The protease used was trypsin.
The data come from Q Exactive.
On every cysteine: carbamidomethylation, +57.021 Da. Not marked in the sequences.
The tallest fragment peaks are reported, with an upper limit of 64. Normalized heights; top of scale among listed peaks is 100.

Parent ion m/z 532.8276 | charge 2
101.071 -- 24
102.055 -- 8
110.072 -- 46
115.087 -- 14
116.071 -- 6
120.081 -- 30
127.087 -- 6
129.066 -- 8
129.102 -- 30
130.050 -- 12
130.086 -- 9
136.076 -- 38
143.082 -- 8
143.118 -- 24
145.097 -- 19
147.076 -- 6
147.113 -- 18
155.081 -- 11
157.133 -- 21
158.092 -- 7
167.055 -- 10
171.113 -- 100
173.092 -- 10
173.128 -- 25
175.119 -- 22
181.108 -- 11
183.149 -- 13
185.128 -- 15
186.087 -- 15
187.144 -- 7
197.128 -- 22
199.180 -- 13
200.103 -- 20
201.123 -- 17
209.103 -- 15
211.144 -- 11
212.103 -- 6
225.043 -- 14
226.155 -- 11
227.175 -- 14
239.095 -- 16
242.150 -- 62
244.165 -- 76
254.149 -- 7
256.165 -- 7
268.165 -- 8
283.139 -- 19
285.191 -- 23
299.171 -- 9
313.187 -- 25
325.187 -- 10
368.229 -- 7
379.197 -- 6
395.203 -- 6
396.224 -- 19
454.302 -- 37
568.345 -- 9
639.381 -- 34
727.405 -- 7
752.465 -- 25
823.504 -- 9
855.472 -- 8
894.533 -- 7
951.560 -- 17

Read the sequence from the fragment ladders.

Precursor: m/z 532.8276; charge: 2+; neutral mass: 1063.641 Da.

y fragments, read from the C-terminus, starting with one water and one proton (19.018):
y1 147.113: +128.095 = K
y2 244.165: +97.052 = P
y4 454.302: +210.137 = a gap, perhaps L/I + P
y5 568.345: +114.043 = N
y6 639.381: +71.036 = A
y7 752.465: +113.084 = L/I
y8 823.504: +71.039 = A
y9 894.533: +71.029 = A
y10 951.560: +57.027 = G
Last y ion to MH+: 113.09 = L/I

b series from the N-terminal end, starting value H+ (1.007):
b2 171.113: +170.106 = a gap, perhaps A + V, or G + L/I
b3 242.150: +71.037 = A
b4 313.187: +71.037 = A

Result: LGAALAN<210.137>PK, incomplete where a mass is shown. Mass does not tell L from I, so L stands for either.

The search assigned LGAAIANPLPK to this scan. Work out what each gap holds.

210.137: PL, 210.137 by calculation
The whole peptide comes to 1063.639 Da, against 1063.641 measured.

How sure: almost certain, 99%
Peak identities:
y1 147.113
y2 244.165
y4 454.302
y5 568.345
y6 639.381
y7 752.465
y8 823.504
y9 894.533
y10 951.560
b2 171.113
b3 242.150
b4 313.187
y1-H2O 129.102
y1-NH3 130.086
y2-H2O 226.155
a2 143.118
a4 285.191
internal GAA 200.103
internal AAI 256.165
internal ANP 283.139
internal IAN 299.171
internal NPL 325.187
internal IANP 396.224